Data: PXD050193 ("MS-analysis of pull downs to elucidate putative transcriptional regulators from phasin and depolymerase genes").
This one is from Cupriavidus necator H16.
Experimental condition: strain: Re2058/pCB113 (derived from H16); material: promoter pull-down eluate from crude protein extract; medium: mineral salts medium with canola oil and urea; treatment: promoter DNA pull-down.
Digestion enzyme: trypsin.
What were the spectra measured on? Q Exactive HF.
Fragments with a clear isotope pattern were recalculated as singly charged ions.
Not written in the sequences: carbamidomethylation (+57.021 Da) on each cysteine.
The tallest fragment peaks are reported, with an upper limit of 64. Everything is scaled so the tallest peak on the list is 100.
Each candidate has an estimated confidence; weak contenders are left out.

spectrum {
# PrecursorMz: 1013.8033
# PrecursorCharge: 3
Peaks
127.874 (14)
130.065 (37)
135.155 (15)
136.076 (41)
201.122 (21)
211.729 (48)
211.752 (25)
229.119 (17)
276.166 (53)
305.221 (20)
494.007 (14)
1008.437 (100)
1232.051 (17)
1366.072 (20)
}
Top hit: VEASAGGTQGPWTVIYDADLPGQDGYDTR
Conf.: toss-up, 60%
Observed mass: 3038.388 Da
Peak identities: 276.17 -> y2, 1008.44 -> y9, 229.12 -> b2, 201.12 -> a2, 136.08 -> Imm-Y